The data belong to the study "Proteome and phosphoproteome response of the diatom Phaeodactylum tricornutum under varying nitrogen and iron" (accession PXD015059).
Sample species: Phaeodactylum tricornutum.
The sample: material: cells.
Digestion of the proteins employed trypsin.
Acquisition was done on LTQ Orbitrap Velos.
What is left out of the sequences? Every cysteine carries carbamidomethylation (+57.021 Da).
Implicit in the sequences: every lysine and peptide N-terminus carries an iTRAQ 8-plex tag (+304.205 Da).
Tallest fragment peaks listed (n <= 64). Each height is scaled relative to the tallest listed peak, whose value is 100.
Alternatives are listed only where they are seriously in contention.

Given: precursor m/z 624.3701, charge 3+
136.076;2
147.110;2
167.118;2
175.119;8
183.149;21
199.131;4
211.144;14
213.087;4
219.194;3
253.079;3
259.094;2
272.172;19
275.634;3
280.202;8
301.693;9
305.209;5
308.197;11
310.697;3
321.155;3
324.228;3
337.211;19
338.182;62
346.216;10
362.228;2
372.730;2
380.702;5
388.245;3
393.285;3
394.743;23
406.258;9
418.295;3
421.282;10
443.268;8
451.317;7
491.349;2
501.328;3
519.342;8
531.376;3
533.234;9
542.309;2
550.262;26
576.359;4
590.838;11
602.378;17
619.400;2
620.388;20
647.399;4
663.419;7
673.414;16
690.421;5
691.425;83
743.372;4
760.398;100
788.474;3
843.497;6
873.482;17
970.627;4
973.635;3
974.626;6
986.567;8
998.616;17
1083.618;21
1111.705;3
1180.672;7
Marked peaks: 136.076: imm Y, 175.119: y1, 183.149: internal PI-CO, 211.144: internal PI, 213.087: internal PD, 275.634: y4++, 308.197: internal PPI, 321.155: y2-NH3, 324.228: internal PIL, 338.182: y2, 380.702: y6++, 406.258: b1, 421.282: internal PPIL, 491.349: a2, 501.328: b2-H2O, 519.342: b2, 533.234: y4-NH3, 542.309: y9++, 550.262: y4, 590.838: y10++, 602.378: b3-H2O, 620.388: b3, 673.414: b4-H2O, 691.425: b4, 743.372: y6-NH3, 760.398: y6, 788.474: b5, 873.482: y7, 970.627: a7, 986.567: y8, 998.616: b7, 1083.618: y9, 1111.705: b8, 1180.672: y10
Match: TLTAPPILPLPDYR 0.99
Chemical formula: C81[13C]7H143N20[15N]O23; Matched intensity: 74%; Backbone bonds with an ion: 11 of 13; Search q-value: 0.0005; Protein's organism: Phaeodactylum tricornutum; Order taken from the database: P9-L10, P11-D12